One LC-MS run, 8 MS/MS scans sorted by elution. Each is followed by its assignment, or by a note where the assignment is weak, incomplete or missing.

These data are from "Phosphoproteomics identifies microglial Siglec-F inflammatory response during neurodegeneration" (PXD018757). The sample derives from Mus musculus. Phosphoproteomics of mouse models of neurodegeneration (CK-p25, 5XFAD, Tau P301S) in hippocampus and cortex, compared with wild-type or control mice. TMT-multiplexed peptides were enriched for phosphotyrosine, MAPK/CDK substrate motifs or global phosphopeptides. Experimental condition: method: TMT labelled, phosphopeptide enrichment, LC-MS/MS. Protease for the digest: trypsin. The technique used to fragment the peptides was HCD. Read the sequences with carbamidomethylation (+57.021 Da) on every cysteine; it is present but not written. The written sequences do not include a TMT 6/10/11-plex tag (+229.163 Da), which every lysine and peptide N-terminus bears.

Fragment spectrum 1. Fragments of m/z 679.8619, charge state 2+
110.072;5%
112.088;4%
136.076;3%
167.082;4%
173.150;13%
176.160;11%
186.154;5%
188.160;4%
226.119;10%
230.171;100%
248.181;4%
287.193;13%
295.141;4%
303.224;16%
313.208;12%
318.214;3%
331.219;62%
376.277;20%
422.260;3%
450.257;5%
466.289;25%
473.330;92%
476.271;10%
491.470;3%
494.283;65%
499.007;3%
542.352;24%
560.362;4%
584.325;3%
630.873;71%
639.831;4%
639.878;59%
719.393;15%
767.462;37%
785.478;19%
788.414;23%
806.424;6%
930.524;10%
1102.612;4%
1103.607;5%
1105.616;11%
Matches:
* TYPQS(ph)PK - very strong, 99%
Modified residues: phosphorylation on S5 | Formula: C53[13C]8H98N11[15N]2O19P | Precursor error: +3.2 ppm | Precursor neutral mass: 1357.709 Da
Ions assigned:
376.277  y_1
473.330  y_2
331.219  b_1
494.283  b_2
719.393  b_4
542.352  y_3-H3PO4
767.462  y_5-H3PO4
930.524  y_6-H3PO4
476.271  b_2-H2O
788.414  b_5-H3PO4
303.224  a_1
466.289  a_2
630.873  precursor-H3PO4++
226.119  int(PQ)
136.076  imm Y
230.171  intact tag

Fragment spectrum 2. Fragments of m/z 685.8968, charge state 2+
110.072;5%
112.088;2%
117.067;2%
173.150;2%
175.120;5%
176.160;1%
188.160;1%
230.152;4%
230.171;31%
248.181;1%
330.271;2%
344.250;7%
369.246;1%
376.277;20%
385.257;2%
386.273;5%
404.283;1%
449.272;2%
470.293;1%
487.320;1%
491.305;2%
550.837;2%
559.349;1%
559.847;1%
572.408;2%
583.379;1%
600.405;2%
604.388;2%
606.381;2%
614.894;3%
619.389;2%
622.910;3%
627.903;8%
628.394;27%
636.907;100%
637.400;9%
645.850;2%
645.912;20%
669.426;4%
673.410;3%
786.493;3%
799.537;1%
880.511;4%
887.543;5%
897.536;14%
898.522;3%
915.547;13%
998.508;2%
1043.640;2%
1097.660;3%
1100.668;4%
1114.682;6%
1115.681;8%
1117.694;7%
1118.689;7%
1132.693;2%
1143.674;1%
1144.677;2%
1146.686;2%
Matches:
* RTLS(ph)IDK - strong, 90%
* RTIS(ph)LDK - very weak, 10%
Leucine and isoleucine cannot be told apart here.
Modified residues: phosphorylation on S4 | Formula: C51[13C]8H106N13[15N]2O19P | Precursor error: +4.0 ppm | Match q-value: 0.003 | Precursor neutral mass: 1369.779 Da
Ions assigned for the leading candidate:
376.277  y_1
491.305  y_2
604.388  y_3
386.273  b_1
487.320  b_2
600.405  b_3
673.410  y_4-H3PO4
786.493  y_5-H3PO4
887.543  y_6-H3PO4
470.293  b_2-NH3
583.379  b_3-NH3
669.426  b_4-H3PO4
897.536  b_6-H3PO4
449.272  b_6-H3PO4++
572.408  a_3
636.907  precursor-H3PO4++
112.088  imm R-NH3
230.171  intact tag

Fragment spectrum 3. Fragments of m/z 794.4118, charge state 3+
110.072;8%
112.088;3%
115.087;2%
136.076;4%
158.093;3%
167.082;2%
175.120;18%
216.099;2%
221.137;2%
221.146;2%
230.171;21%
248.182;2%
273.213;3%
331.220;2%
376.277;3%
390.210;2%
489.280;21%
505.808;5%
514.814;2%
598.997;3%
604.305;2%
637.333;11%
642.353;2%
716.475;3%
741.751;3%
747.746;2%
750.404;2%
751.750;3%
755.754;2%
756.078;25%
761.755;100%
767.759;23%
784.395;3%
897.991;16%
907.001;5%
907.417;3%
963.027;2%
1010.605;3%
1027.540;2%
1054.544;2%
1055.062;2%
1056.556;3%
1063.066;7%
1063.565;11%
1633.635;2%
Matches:
* EKPAGS(ph)PIRSSEDVSQR - very strong, 99%
Modified residues: phosphorylation on S6 | Formula: C91[13C]8H168N27[15N]2O36P | Precursor error: -0.7 ppm | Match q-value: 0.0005 | Precursor neutral mass: 2380.214 Da
Ions assigned:
175.120  y_1
390.210  y_3
489.280  y_4
604.305  y_5
907.417  y_8
637.333  y_11++
716.475  b_2
158.093  y_1-NH3
784.395  y_15-H3PO4++
963.027  y_16-H3PO4++
1010.605  b_6-H3PO4
505.808  b_6-H3PO4++
897.991  b_13-H3PO4++
1055.062  b_16-H3PO4++
331.220  a_1
761.755  precursor-H3PO4+++
216.099  int(SQ)
112.088  imm R-NH3
230.171  intact tag

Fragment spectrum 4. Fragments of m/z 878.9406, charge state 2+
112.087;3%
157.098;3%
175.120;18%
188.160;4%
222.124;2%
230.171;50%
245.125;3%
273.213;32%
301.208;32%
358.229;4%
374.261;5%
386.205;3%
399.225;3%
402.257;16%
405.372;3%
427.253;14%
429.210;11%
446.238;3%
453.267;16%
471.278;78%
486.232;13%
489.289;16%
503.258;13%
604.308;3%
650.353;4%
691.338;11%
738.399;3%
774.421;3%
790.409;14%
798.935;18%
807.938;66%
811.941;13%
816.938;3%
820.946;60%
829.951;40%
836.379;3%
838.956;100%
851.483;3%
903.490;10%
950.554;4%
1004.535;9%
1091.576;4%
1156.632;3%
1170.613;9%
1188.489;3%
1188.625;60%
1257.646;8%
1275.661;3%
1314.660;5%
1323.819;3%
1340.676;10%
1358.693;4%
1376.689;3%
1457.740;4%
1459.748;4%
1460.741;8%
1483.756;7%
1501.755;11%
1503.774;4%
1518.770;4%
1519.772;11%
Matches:
* ATS(ph)PSTLVSTGPSSR - very strong, 98%
Modified residues: phosphorylation on S3 | Formula: C67[13C]4H123N19[15N]O29P | Precursor error: +3.4 ppm | Precursor neutral mass: 1755.867 Da
Ions assigned:
175.120  y_1
446.238  y_4
503.258  y_5
604.308  y_6
691.338  y_7
790.409  y_8
903.490  y_9
1004.535  y_10
1091.576  y_11
1188.625  y_12
301.208  b_1
402.257  b_2
245.125  y_2-NH3
429.210  y_4-NH3
486.232  y_5-NH3
1170.613  y_12-H2O
1257.646  y_13-H3PO4
1358.693  y_14-H3PO4
471.278  b_3-H3PO4
836.379  b_6-H2O
273.213  a_1
374.261  a_2
829.951  precursor-H3PO4++
399.225  int(PSTL)
112.087  imm R-NH3
230.171  intact tag

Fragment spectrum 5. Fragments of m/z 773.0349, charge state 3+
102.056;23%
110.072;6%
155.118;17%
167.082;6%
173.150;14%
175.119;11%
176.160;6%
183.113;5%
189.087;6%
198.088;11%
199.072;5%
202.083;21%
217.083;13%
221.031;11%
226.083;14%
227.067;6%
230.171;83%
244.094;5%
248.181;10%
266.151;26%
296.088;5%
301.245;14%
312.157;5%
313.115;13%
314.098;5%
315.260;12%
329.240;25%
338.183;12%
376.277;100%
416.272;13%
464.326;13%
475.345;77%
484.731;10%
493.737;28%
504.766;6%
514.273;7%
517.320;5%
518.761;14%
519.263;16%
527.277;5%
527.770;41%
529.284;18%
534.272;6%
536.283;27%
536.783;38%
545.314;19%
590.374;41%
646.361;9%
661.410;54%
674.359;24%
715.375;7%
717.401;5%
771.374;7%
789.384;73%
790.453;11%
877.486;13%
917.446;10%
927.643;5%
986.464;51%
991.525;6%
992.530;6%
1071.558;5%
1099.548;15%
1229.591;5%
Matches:
* VSEEDQS(ph)LENSEADVK - very strong, 99%
Modified residues: phosphorylation on S7 | Formula: C87[13C]8H156N21[15N]2O41P | Precursor error: +2.3 ppm | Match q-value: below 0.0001 | Precursor neutral mass: 2316.083 Da
Ions assigned:
376.277  y_1
475.345  y_2
590.374  y_3
661.410  y_4
790.453  y_5
877.486  y_6
991.525  y_7
329.240  b_1
416.272  b_2
545.314  b_3
674.359  b_4
789.384  b_5
917.446  b_6
771.374  b_5-H2O
986.464  b_7-H3PO4
1099.548  b_8-H3PO4
301.245  a_1
517.320  a_3
646.361  a_4
189.087  int(SE-CO)
199.072  int(SE-H2O)
202.083  int(NS)
217.083  int(SE)
244.094  int(DQ)
102.056  imm E
230.171  intact tag
992.530  y_7 isotope

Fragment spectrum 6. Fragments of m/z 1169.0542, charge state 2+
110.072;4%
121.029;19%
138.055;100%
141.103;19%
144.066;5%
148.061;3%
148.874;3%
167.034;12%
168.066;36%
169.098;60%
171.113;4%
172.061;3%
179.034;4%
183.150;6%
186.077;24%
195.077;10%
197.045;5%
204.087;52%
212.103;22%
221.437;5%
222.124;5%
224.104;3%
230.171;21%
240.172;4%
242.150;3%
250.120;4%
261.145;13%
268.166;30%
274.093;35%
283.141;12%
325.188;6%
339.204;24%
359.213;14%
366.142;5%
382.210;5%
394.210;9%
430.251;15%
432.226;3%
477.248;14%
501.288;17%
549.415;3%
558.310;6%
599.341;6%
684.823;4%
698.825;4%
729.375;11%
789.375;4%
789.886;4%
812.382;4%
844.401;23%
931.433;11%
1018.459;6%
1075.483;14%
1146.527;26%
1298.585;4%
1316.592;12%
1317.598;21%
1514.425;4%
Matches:
* EAAGGNDSSGATS(ph)PINPAVALE - strong, 90%
* EAAGGNDSSGAT(ph)SPINPAVALE - very weak, 10%
The site of the modification is ambiguous.
Modified residues: phosphorylation on S13 | Formula: C91[13C]4H155N25[15N]O40P | Precursor error: +8.7 ppm | Precursor neutral mass: 2336.094 Da
Ions assigned for the leading candidate:
148.061  y_1
261.145  y_2
599.341  y_6
359.213  b_1
430.251  b_2
501.288  b_3
558.310  b_4
729.375  b_6
844.401  b_7
931.433  b_8
1018.459  b_9
1075.483  b_10
1146.527  b_11
1316.592  b_13-H3PO4
242.150  int(AVA)
268.166  int(PAV)
283.141  int(NPA)
325.188  int(PIN)
339.204  int(PAVA)
382.210  int(NPAV)
230.171  intact tag

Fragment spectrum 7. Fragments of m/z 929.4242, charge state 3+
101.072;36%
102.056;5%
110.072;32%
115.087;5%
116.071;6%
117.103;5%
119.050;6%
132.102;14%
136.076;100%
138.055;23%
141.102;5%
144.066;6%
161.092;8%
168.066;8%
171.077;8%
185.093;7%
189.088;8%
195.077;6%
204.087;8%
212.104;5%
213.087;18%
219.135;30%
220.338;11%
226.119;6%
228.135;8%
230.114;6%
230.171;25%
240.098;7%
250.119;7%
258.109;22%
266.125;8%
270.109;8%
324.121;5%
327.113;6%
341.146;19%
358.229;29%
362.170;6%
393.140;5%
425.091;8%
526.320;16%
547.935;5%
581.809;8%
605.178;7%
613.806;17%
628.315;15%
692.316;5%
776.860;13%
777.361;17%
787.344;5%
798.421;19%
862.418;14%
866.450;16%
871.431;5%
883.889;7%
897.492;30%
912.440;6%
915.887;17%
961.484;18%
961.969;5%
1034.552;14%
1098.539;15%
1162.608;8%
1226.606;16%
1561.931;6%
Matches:
* M(ox)AEDGLVHQPCS(ph)PTYVVQETSL - strong, 85%
Modified residues: oxidation on M1 and phosphorylation on S12 | Formula: C113[13C]4H186N28[15N]O43PS2 | Precursor error: -1.3 ppm | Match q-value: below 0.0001 | Precursor neutral mass: 2785.251 Da
Ions assigned:
132.102  y_1
219.135  y_2
692.316  b_4
862.418  b_6
961.484  b_7
1098.539  b_8
1226.606  b_9
613.806  b_9++
628.315  b_4-CH4SO
798.421  b_6-CH4SO
897.492  b_7-CH4SO
1034.552  b_8-CH4SO
1162.608  b_9-CH4SO
776.860  b_12-H3PO4++
915.887  b_14-H2O++
362.170  int(PTY)
425.091  int(PCS(ph))
101.072  imm Q
102.056  imm E
110.072  imm H
136.076  imm Y
230.171  intact tag
777.361  b_12-H3PO4++ isotope

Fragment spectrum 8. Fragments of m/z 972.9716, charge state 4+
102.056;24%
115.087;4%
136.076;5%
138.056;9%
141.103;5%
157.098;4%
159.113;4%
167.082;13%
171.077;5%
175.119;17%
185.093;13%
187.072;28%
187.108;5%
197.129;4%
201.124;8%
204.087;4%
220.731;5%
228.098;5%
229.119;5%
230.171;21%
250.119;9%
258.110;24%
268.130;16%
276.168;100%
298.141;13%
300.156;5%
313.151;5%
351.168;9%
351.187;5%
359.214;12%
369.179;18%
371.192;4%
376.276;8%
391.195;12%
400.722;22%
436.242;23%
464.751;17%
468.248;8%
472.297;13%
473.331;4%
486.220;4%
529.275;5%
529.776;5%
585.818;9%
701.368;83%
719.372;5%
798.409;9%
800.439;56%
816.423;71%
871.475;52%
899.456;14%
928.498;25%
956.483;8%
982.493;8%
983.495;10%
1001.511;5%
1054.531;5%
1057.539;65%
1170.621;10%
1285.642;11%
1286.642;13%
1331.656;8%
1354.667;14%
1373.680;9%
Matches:
* EINDVAGEIDSVTSSGTAPSTTVSTAATT(ph)PGSAIDTR - moderate, 75%
Precursor neutral mass: 3887.857 Da
Ions assigned:
175.119  y_1
276.168  y_2
391.195  y_3
719.372  y_7
816.423  y_8
359.214  b_1
472.297  b_2
701.368  b_4
800.439  b_5
871.475  b_6
928.498  b_7
1057.539  b_8
1170.621  b_9
1285.642  b_10
351.187  y_7-H2O++
798.409  y_8-H2O
899.456  y_9-H3PO4
1354.667  b_11-H2O
157.098  int(PS-CO)
159.113  int(SV-CO)
167.082  int(PS-H2O)
185.093  int(PS)
187.072  int(GE)
187.108  int(SV)
201.124  int(VT)
229.119  int(ID)
258.110  int(AGE)
300.156  int(GEI)
313.151  int(PGSA)
371.192  int(AGEI)
102.056  imm E
230.171  intact tag
1286.642  b_10 isotope